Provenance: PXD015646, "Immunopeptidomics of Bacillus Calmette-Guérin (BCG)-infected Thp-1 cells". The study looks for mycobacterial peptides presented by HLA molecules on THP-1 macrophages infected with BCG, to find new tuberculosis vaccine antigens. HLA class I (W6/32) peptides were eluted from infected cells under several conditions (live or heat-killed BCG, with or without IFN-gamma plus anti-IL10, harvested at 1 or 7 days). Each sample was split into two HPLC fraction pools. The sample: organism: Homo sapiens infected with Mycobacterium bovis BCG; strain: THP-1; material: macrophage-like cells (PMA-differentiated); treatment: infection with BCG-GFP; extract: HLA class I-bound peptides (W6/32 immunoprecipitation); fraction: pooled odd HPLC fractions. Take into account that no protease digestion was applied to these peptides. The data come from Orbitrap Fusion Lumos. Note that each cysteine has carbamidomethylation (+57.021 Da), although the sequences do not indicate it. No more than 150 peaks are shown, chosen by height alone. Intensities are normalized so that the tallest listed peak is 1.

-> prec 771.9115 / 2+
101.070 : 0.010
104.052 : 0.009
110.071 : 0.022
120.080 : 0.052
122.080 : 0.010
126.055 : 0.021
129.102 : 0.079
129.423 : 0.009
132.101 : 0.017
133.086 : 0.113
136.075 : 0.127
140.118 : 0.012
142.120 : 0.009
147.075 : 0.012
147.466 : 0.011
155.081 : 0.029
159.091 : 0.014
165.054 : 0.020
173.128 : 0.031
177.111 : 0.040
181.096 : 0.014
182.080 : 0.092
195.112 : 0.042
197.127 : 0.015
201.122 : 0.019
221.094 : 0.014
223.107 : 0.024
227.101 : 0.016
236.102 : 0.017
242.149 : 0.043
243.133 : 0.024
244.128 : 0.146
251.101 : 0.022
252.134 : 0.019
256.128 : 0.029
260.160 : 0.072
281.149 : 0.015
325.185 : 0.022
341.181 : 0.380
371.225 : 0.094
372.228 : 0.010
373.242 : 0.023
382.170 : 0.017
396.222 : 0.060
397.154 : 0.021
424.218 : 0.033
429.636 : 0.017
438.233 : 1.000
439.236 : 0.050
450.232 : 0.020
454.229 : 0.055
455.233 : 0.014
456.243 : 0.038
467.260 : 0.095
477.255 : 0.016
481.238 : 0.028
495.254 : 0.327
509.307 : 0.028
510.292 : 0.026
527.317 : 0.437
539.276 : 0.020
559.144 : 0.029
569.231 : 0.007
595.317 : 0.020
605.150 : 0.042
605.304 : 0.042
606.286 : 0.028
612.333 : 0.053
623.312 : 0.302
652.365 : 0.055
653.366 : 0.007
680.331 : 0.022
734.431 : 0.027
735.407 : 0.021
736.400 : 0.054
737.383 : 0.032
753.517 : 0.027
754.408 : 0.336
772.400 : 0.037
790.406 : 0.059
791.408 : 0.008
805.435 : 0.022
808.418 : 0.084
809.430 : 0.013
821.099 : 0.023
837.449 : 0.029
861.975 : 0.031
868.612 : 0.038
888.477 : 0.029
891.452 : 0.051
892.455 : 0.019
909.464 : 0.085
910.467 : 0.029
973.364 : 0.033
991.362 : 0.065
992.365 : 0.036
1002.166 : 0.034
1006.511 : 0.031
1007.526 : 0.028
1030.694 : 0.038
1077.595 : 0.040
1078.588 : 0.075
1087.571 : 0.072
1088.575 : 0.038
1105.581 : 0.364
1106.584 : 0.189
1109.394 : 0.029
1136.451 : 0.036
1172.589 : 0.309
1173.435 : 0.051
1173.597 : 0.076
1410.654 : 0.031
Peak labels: y4 at 438.233; y3 at 341.181; b12 at 1105.581; b12 isotope at 1106.584; y2 at 244.128; b10 at 909.464; b9 at 808.418; b12-H2O at 1087.571; b9-H2O at 790.406; b5 at 454.229; b10-H2O at 891.452; y4 isotope at 439.236; a3 at 242.149; a12 at 1077.595; b12-H2O isotope at 1088.575; internal PGTVT at 456.243; b11 at 1006.511; internal APS at 256.128; b10 isotope at 910.467; y7 at 735.407; b10-H2O isotope at 892.455; b3-H2O at 252.134; y2-NH3 at 227.101; b2-H2O at 181.096; b5 isotope at 455.233; y1 at 147.075; Imm-Q at 101.070; b9-H2O isotope at 791.408
Likeliest peptide: PTAPSPGTVTPVPPPQ, 0.99
Modifications: none; Precursor error: -0.3 ppm; Matched intensity: 40%; Bonds covered: 8 of 15; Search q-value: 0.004; Protein match: SWI/SNF complex subunit SMARCC2 (SMARCC2, Q8TAQ2); Residues the ladder does not order: P1-S5, P6-V9